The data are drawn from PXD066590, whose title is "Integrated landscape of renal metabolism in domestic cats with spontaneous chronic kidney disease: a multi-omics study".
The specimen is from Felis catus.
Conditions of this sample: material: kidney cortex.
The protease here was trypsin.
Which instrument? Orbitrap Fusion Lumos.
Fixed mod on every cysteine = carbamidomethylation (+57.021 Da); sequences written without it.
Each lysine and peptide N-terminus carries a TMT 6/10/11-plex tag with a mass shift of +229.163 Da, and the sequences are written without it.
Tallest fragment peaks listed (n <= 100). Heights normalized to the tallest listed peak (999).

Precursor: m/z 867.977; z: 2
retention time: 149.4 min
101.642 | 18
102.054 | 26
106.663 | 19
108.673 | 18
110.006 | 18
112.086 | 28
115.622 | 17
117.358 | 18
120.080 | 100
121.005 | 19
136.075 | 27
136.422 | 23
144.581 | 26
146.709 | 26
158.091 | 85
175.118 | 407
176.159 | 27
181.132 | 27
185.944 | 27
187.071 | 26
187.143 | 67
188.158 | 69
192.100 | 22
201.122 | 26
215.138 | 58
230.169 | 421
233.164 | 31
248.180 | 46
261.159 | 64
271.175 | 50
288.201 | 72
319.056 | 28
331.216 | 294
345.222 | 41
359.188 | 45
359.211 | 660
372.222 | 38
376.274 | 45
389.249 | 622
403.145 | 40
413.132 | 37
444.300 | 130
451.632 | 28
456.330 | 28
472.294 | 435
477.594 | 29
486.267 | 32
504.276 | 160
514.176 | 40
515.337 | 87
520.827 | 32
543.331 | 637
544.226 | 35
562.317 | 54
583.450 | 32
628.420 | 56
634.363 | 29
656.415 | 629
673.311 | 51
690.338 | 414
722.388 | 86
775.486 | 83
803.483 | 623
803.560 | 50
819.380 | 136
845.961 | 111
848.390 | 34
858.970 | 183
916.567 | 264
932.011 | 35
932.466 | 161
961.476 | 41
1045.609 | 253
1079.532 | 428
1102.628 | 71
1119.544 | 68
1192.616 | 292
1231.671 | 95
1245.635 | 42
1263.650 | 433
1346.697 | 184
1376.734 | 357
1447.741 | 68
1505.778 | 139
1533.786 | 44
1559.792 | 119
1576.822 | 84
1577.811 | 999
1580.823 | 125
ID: ELALFLEGEDTLR
Reliability: 0.99
Other possibilities: none
Mods: only the fixed ones; Elemental formula: C75[13C]4H128N17[15N]O25; Theoretical neutral mass: 1733.9403 Da; Bonds covered: 12 of 12; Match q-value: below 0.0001; Source protein: Acyl-coenzyme A oxidase (ACOX3, A0ABI7Z2U2)
Assignments: E immonium at 102.054, R-NH3 immonium at 112.086, F immonium at 120.080, y1-NH3 at 158.091, y1 at 175.118, internal EG at 187.071, internal TL-CO at 187.143, internal TL at 215.138, intact tag at 230.169, internal LF-CO at 233.164, internal LF at 261.159, y2-NH3 at 271.175, y2 at 288.201, a1 at 331.216, b1 at 359.211, y3-NH3 at 372.222, y3 at 389.249, internal GEDT at 403.145, a2 at 444.300, b2 at 472.294, y4-H2O at 486.267, y4 at 504.276, a3 at 515.337, b3 at 543.331, a4 at 628.420, b4 at 656.415, y6-NH3 at 673.311, y6 at 690.338, a5 at 775.486, b5 at 803.483, y7 at 819.380, precursor-H2O++ at 858.970, b6 at 916.567, y8 at 932.466, b7 at 1045.609, y9 at 1079.532, b8 at 1102.628, y10 at 1192.616, b9 at 1231.671, y11-H2O at 1245.635, y11 at 1263.650, b10 at 1346.697, y12 at 1376.734, b11 at 1447.741